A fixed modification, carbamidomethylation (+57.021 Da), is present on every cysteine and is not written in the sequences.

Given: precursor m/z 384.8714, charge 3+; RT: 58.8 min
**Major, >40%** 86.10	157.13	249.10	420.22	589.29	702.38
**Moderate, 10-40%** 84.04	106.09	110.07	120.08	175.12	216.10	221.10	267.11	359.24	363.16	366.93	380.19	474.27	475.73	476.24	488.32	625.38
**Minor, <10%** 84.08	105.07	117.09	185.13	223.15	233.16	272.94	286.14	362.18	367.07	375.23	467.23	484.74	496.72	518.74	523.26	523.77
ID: ALEHLDDALR
Match confidence: 99%
Not ruled out: n/a
PTMs: none
Mass error: -1.0 ppm
Bond coverage: 7 of 9
From protein: Response regulator aspartate phosphatase (BATR1942_16300, A0ABM5M287)
Protein positions: 200-209
Identified fragments:
84.04 → immonium E-H2O
86.10 → immonium L/I
110.07 → immonium H
157.13 → a2
175.12 → y1
185.13 → b2
249.10 → int(EH-H2O)
267.11 → int(EH)
359.24 → y3
362.18 → int(LEH-H2O)
380.19 → int(LEH)
420.22 → y7++
474.27 → y4
475.73 → y8-H2O++
476.24 → y8-H2O++ isotope
484.74 → y8++
589.29 → y5
702.38 → y6

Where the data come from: Source organism: Bacillus atrophaeus ATCC 9372. Experimental condition: strain: ATCC 9372; material: spores; extract: SDS-PAGE single band, trypsin digest. Cleavage enzyme: trypsin. Mass spectrometer used: Q Exactive HF.